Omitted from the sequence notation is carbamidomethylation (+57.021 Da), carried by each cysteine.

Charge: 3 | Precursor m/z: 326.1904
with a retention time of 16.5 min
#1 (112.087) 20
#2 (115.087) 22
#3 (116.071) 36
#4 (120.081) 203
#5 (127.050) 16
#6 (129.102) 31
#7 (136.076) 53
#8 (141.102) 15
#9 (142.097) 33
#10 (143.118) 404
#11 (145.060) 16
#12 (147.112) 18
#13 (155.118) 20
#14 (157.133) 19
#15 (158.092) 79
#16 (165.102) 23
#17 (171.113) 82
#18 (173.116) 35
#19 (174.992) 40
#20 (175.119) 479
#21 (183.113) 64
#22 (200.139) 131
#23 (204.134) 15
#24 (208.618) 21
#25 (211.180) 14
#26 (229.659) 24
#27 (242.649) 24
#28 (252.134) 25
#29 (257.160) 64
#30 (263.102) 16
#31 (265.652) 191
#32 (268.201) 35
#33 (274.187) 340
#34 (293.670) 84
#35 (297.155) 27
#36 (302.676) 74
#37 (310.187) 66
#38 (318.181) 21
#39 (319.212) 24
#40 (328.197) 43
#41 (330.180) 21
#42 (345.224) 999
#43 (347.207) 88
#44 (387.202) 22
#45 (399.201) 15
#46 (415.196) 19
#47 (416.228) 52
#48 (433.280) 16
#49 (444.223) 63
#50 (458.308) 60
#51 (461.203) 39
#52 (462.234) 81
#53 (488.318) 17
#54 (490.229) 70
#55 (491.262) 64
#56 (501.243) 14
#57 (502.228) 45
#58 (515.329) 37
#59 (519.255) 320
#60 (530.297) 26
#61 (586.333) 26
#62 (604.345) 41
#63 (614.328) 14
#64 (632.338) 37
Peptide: GK[+14.0157]FDGLAVR
Match confidence: 0.85
Competing matches: something unlisted, probability 0.15
Modifications: methylation on K2
Theoretical neutral mass: 975.5502 Da
Error: -0.8 ppm
Share of listed intensity explained: 76%
Bonds covered: 7 of 8
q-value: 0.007
Residues whose order the peaks leave open: G1-K2
Annotated peaks: {"imm. R-NH3": 112.09, "imm. F": 120.08, "internal-GL-CO": 143.12, "y1-NH3": 158.09, "b3-H2O 2+": 165.10, "internal-GL": 171.11, "y3 2+": 173.12, "y1": 175.12, "b2-NH3": 183.11, "b2": 200.14, "y4 2+": 229.66, "y2-NH3": 257.16, "internal-FD": 263.10, "y2": 274.19, "a3": 319.21, "y3-NH3": 328.20, "b3-NH3": 330.18, "y3": 345.22, "b3": 347.21, "b4-H2O": 444.22, "y4": 458.31, "b4": 462.23, "a5": 491.26, "b5-H2O": 501.24, "b5-NH3": 502.23, "y5": 515.33, "b5": 519.26, "a6": 604.35, "b6-H2O": 614.33, "b6": 632.34}

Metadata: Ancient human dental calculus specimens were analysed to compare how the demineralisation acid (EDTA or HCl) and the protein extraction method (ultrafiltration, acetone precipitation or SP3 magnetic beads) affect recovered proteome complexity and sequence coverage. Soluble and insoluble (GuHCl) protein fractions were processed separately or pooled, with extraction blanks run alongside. Recorded for this sample: organism: Homo sapiens; material: ancient dental calculus; protein fraction: insoluble (GuHCl). The peptides result from digestion with trypsin.